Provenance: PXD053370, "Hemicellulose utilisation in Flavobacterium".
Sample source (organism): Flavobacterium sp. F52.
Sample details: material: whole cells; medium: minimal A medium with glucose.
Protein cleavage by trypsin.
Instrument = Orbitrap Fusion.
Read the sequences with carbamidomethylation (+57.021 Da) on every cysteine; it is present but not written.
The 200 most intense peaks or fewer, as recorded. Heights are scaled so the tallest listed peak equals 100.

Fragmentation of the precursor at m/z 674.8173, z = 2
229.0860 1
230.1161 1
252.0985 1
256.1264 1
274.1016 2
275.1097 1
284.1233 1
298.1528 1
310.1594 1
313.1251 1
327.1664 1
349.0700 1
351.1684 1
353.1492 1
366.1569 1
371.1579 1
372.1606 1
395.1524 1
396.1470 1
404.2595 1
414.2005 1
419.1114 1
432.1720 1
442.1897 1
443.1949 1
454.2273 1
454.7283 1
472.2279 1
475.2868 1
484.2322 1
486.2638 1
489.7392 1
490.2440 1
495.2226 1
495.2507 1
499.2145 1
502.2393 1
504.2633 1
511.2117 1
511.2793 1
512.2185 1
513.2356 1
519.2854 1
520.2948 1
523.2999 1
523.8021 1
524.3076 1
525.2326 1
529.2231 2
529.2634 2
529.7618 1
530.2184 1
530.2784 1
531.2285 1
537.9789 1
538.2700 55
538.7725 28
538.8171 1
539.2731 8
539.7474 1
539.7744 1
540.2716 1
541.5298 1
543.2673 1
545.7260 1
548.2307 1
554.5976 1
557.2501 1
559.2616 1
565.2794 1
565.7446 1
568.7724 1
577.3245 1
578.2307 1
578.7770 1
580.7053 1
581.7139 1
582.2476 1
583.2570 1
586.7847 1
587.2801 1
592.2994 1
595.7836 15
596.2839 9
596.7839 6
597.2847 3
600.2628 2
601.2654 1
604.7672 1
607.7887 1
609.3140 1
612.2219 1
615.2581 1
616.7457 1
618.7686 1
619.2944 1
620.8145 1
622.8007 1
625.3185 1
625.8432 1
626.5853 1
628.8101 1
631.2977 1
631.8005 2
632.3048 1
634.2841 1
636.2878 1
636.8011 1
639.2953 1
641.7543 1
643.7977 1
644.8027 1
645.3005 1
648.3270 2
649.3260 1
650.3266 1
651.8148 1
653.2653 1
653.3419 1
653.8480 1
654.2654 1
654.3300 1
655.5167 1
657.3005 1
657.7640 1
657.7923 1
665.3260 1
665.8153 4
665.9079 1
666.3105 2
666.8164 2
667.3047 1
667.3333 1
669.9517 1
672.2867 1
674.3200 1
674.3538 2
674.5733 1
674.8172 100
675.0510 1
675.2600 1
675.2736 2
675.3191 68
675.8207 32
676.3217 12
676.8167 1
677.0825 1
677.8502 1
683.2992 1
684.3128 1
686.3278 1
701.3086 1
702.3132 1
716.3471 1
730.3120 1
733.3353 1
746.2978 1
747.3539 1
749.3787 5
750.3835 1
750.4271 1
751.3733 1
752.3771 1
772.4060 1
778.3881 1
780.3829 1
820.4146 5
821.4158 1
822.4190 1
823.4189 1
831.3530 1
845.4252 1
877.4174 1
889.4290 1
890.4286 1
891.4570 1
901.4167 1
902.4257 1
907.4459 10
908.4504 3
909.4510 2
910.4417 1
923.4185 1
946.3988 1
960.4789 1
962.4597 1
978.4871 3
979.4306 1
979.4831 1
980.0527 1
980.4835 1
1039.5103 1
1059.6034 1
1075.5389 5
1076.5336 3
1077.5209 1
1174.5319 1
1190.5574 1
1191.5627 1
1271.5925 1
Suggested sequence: SADPASATEDTKR
Confidence: 0.99
Next best: none close
Elemental formula: C53H89N17O24
Precursor error: -4.9 ppm
Share of listed intensity explained: 63%
Measured neutral mass: 1347.620 Da
Order taken from the database: T11-K12
Fragment assignments: 674.8172 [parent++], 538.2700 [y10++], 538.7725 [y10++ M+1], 595.7836 [y11++], 907.4459 [y8], 596.2839 [y11++ M+1], 539.2731 [y10++ M+2], 596.7839 [y11++ M+2], 749.3787 [y6], 820.4146 [y7], 1075.5389 [y10], 665.8153 [parent-H2O++], 1076.5336 [y10 M+1], 978.4871 [y9], 597.2847 [y11++ M+3], 908.4504 [y8 M+1], 648.3270 [y5], 529.2634 [y10-H2O++], 274.1016 [b3], 600.2628 [b7], 529.2231 [b6], 909.4510 [y8 M+2], 586.7847 [y11-H2O++], 519.2854 [y4], 821.4158 [y7 M+1], 327.1664 [internal-PASA], 631.2977 [y12++], 822.4190 [y7 M+2], 582.2476 [b7-H2O], 750.3835 [y6 M+1], 442.1897 [b5], 539.7744 [y10++ M+3], 284.1233 [internal-ADP], 601.2654 [b7 M+1], 454.2273 [y8++], 979.4831 [y9 M+1], 701.3086 [b8], 454.7283 [y8++ M+1], 404.2595 [y3], 511.2117 [b6-H2O], 353.1492 [b4-H2O], 890.4286 [y8-NH3], 529.7618 [y10-H2O++ M+1], 557.2501 [internal-PASATE], 1190.5574 [y11], 489.7392 [y9++], 256.1264 [internal-PAS], 371.1579 [b4], 649.3260 [y5 M+1], 889.4290 [y8-H2O], 490.2440 [y9++ M+1], 1191.5627 [y11 M+1], 702.3132 [b8 M+1], 980.4835 [y9 M+2], 683.2992 [b8-H2O], 443.1949 [b5 M+1], 960.4789 [y9-H2O], 823.4189 [y7 M+3], 1174.5319 [b12]